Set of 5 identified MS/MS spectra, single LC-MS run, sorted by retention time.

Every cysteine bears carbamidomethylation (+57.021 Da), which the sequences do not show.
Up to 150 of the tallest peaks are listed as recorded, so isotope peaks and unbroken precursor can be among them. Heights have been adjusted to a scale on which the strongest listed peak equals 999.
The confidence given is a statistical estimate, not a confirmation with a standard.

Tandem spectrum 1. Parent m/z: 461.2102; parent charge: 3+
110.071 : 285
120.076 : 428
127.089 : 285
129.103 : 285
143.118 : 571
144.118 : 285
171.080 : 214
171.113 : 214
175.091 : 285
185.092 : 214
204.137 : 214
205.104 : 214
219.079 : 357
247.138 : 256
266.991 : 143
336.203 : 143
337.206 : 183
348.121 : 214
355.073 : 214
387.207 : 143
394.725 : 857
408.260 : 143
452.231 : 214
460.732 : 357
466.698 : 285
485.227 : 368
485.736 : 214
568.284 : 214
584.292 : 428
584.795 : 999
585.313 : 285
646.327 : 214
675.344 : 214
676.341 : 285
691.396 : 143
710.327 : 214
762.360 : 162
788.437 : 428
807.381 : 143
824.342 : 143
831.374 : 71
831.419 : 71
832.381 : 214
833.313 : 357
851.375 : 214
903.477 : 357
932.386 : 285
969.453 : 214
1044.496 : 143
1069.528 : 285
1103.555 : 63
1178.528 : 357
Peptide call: DMTMDPPGPHGVK
Reliability: 90%
Assigned peaks: {"110.071": "immonium H", "129.103": "y1-18", "219.079": "a2", "348.121": "b3", "394.725": "y8^2", "452.231": "y9^2", "568.284": "y11^2", "691.396": "y7", "788.437": "y8", "903.477": "y9"}

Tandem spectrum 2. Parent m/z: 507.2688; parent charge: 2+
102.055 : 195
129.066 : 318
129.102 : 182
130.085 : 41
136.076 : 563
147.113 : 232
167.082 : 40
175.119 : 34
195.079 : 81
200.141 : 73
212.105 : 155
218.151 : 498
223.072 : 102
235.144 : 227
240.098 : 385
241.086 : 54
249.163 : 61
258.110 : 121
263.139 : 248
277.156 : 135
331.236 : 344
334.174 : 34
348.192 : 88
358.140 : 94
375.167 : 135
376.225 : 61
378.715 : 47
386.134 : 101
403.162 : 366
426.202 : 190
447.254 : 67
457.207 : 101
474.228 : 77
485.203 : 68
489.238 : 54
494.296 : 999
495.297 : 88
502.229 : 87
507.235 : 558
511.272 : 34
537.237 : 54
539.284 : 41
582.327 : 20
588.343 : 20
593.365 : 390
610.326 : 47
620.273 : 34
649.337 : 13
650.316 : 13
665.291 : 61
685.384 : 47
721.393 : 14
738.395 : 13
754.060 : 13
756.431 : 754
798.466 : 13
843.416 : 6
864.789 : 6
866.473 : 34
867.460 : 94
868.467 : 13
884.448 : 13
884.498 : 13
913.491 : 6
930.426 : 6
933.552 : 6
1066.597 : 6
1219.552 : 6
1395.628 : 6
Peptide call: EQYVYLAK
Reliability: 99%
Assigned peaks: {"102.055": "a1", "129.102": "y1-18", "130.085": "y1-17", "136.076": "immonium Y", "147.113": "y1", "200.141": "y2-18", "218.151": "y2", "235.144": "internal YV-28", "240.098": "b2-18", "241.086": "b2-17", "249.163": "internal YL-28", "258.110": "b2", "263.139": "internal YV", "277.156": "internal YL", "331.236": "y3", "348.192": "internal YLA", "376.225": "internal VYL", "378.715": "y6^2", "403.162": "b3-18", "426.202": "internal YVY", "494.296": "y4", "495.297": "y4 13C", "502.229": "b4-18", "539.284": "internal YVYL", "593.365": "y5", "665.291": "b5-18", "756.431": "y6", "867.460": "y7-17", "868.467": "y7-17 13C", "884.498": "y7"}

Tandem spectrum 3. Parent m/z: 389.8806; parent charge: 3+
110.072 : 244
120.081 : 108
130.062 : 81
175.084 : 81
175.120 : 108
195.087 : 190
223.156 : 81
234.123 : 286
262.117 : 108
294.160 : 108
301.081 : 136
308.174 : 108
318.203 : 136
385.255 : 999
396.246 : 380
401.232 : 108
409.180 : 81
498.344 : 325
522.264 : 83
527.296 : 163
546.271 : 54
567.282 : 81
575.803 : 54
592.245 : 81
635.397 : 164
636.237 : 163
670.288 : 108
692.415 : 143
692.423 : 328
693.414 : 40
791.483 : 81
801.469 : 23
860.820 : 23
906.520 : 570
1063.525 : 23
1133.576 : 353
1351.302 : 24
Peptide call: NFDVGHIPLR
Reliability: 99%
Assigned peaks: {"110.072": "immonium H", "120.081": "immonium F", "175.120": "y1", "195.087": "internal GH", "234.123": "a2", "262.117": "b2", "308.174": "internal GHI", "318.203": "y5^2", "385.255": "y3", "396.246": "y7^2", "409.180": "internal DVGH", "498.344": "y4", "527.296": "y9^2", "635.397": "y5", "670.288": "b6", "692.423": "y6", "791.483": "y7", "906.520": "y8"}

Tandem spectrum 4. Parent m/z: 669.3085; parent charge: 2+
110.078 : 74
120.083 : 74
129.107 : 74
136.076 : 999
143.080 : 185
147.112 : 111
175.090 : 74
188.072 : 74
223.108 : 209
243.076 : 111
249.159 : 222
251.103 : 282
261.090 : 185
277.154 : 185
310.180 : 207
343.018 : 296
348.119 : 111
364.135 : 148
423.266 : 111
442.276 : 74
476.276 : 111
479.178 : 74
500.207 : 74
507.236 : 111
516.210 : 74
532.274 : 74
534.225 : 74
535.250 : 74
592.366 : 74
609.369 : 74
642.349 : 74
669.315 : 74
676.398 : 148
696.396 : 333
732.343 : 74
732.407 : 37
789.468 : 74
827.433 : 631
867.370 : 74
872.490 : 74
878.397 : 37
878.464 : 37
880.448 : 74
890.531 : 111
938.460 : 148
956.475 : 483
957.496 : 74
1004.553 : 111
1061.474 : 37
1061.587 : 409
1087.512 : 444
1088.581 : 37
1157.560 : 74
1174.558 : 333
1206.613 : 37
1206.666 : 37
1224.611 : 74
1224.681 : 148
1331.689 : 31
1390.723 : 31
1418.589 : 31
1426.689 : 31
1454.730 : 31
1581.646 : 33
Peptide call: YSMEMSSVIYK
Reliability: 99%
Assigned peaks: {"136.076": "immonium Y", "147.112": "y1", "223.108": "a2", "249.159": "internal IY-28", "251.103": "b2", "261.090": "internal ME", "277.154": "internal IY", "310.180": "y2", "364.135": "b3-18", "423.266": "y3", "535.250": "y9-18^2", "609.369": "y5", "669.315": "prec^2", "696.396": "y6", "827.433": "y7", "938.460": "y8-18", "956.475": "y8", "1087.512": "y9", "1174.558": "y10"}

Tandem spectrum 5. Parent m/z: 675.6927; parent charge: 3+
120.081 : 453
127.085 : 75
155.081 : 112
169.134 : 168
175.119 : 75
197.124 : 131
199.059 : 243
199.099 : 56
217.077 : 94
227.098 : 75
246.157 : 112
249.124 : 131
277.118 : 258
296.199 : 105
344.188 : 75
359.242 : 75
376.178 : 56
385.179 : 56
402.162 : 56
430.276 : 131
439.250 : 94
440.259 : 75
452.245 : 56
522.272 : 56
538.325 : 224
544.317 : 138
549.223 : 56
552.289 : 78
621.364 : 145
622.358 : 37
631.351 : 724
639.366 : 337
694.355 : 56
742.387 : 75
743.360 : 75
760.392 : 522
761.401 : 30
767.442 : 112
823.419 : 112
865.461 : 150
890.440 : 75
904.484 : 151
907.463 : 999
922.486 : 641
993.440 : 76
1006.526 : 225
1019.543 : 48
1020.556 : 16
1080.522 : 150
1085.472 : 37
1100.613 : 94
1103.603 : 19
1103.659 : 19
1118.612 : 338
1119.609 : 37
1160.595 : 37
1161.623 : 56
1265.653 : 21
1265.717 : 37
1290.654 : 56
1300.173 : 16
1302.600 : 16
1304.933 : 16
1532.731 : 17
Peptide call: VPVLETPEGPVFESNAIAR
Reliability: 98%
Assigned peaks: {"120.081": "immonium F", "127.085": "internal GP-28", "155.081": "internal GP", "169.134": "a2", "175.119": "y1", "197.124": "b2", "246.157": "y2", "249.124": "internal FE-28", "277.118": "internal FE", "296.199": "b3", "359.242": "y3", "402.162": "internal ESNA", "430.276": "y4", "538.325": "b5", "544.317": "y5", "552.289": "y10^2", "621.364": "b6-18", "631.351": "y6", "639.366": "b6", "742.387": "y7-18", "743.360": "y7-17", "760.392": "y7", "761.401": "y7 13C", "865.461": "b8", "890.440": "y8-17", "904.484": "b9-18", "907.463": "y8", "922.486": "b9", "1006.526": "y9", "1019.543": "b10", "1100.613": "b11-18", "1103.603": "y10", "1118.612": "b11", "1119.609": "b11 13C", "1160.595": "y11", "1265.653": "b12"}

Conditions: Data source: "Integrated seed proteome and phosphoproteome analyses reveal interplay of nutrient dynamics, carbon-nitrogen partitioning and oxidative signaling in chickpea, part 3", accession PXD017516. The biological material was derived from Cicer arietinum. Phenol extraction with methanolic ammonium acetate precipitation, TFE-based in-solution trypsin digestion, TiO2 phosphopeptide enrichment; LC-MS/MS on TripleTOF 6600. Sample conditions: material: seed; extract: TiO2 phosphopeptide enrichment. The protease here was trypsin. Acquisition instrument: TripleTOF 6600.